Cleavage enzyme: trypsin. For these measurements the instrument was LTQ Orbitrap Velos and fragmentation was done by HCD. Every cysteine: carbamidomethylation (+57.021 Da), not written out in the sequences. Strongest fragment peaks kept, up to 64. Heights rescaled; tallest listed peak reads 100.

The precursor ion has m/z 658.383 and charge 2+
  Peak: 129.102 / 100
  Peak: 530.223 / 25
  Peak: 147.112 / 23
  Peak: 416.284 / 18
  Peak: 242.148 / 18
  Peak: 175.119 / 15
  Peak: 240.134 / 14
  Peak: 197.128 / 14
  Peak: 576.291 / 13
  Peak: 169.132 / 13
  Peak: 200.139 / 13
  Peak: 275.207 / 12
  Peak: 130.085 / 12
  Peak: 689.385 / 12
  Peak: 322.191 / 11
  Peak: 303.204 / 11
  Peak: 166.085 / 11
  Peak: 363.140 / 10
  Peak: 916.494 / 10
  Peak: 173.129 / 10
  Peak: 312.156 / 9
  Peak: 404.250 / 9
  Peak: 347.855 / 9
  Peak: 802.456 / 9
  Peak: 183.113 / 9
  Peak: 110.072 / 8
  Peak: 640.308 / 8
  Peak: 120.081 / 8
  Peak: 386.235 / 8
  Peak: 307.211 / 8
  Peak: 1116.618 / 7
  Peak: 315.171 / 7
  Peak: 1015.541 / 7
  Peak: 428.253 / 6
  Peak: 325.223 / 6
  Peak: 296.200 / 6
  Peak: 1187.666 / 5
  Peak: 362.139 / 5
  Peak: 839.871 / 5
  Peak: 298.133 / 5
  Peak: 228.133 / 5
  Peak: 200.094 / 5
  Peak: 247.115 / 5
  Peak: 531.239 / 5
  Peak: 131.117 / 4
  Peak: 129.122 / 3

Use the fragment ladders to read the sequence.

Neutral precursor mass: 1314.751 Da, from m/z 658.383 at charge 2+.

y-ion series, C-terminus onward, starting at 19.018 (water plus a proton):
y1 147.112: +128.094 = K
y2 275.207: +128.095 = K
y3 404.250: +129.043 = E
y5 576.291: +172.041 = possibly D + G
y6 689.385: +113.094 = L/I
y7 802.456: +113.071 = L/I
y8 916.494: +114.038 = N
y10 1116.618: +200.124 = possibly L/I + S, or T + V
y11 1187.666: +71.048 = A
From the last y ion up to MH+: 128.09 = K

Sequence with mass gaps: KA<gap 200.124>NLL<gap 172.041>EKK. L is written for L/I.

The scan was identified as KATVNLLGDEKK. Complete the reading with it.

TV accounts for the 200.124 gap (calc. 200.116).
GD accounts for the 172.041 gap (calc. 172.048).
The peptide's calculated mass is 1314.751 Da.

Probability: 99%
Marked peaks:
y1-H2O	129.102
y1-NH3	130.085
y1	147.112
b2-NH3	183.113
b2	200.139
y2	275.207
y3-H2O	386.235
y3	404.250
y5	576.291
y6	689.385
y7	802.456
y8	916.494
y10	1116.618
y11	1187.666